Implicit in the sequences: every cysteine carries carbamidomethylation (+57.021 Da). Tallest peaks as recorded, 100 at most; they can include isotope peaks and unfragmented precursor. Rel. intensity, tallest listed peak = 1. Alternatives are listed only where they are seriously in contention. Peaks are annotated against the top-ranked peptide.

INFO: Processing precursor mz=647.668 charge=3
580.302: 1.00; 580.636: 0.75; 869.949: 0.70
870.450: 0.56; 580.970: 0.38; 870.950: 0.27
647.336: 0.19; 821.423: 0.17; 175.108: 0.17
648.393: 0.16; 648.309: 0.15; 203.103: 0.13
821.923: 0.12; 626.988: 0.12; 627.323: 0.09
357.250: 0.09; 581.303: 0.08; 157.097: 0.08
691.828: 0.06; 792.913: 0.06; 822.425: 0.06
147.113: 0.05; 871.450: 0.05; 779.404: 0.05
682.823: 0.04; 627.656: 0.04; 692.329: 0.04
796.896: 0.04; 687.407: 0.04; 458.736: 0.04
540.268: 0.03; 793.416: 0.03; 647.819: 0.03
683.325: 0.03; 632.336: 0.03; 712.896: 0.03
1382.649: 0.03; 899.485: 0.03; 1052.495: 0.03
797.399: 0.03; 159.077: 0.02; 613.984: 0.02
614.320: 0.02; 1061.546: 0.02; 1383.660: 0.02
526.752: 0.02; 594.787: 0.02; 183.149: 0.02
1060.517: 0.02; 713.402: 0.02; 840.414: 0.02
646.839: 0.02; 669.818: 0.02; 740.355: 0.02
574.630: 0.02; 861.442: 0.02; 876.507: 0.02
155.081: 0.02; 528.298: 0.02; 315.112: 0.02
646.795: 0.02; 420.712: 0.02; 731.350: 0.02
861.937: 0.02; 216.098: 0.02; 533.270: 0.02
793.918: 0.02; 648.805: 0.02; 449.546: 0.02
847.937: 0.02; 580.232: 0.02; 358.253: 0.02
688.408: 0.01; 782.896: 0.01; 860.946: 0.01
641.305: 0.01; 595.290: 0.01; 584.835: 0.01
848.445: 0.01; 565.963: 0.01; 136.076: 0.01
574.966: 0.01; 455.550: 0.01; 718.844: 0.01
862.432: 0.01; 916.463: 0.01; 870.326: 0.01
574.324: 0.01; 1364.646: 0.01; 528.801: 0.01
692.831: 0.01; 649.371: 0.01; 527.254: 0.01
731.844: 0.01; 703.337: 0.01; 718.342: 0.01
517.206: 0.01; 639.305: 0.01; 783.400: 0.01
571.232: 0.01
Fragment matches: 147.113 -> y1+ +K, 357.250 -> y3+ +PI, 687.407 -> y6+ +QTT, 899.485 -> y8+ +PD, 528.298 -> y9++ +R, 584.835 -> y10++ +L, 712.896 -> y12++ +QQ, 792.913 -> y13++ +C, 821.423 -> y14++ +G, 869.949 -> y15++ +P, 580.302 -> y15+++, 613.984 -> y16+++ +T, 203.103 -> b2+ +TT, 517.206 -> b5+ +PGC, 1382.649 -> b12+, 691.828 -> b12++, 860.946 -> y15-H2O++, 861.442 -> y15-NH3++, 1364.646 -> b12-H2O+, 682.823 -> b12-H2O++, 175.108 -> a2+, 155.081 -> int. PG, 315.112 -> int. PGC, 571.232 -> int. PGCQQ, 358.253 -> y3+ iso1, 528.801 -> y9++ iso1, 580.636 -> y15+++ iso1, 580.970 -> y15+++ iso2, 581.303 -> y15+++ iso3, 614.320 -> y16+++ iso1, 683.325 -> b12-H2O++ iso1, 688.408 -> y6+ iso1, 692.329 -> b12++ iso1, 692.831 -> b12++ iso2, 713.402 -> y12++ iso1, 793.416 -> y13++ iso1, 793.918 -> y13++ iso2, 821.923 -> y14++ iso1, 822.425 -> y14++ iso2, 861.937 -> y15-NH3++ iso1, 862.432 -> y15-NH3++ iso2, 870.450 -> y15++ iso1, 870.950 -> y15++ iso2, 871.450 -> y15++ iso3, 1383.660 -> b12+ iso1
Peptide matches:
* TTPGCQQLRPDQTTPIK (confident, 99%)
Modifications: only the fixed ones; Theoretical neutral mass: 1939.9786 Da; Share of listed intensity explained: 75%; Observed mass: 1939.982 Da; Order taken from the database: P10-D11, P15-I16
Likely also present: TDYHFVAASER, charge 2, m/z 648.31; its peaks: 533.270 -> y5+, 632.336 -> y6+, 779.404 -> y7+, 916.463 -> y8+

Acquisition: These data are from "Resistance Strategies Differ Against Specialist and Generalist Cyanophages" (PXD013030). Experimental condition: organism: Synechococcus; treatment: cyanophage infection. Proteolysis was carried out with trypsin. Run on Q Exactive, fragmented with HCD.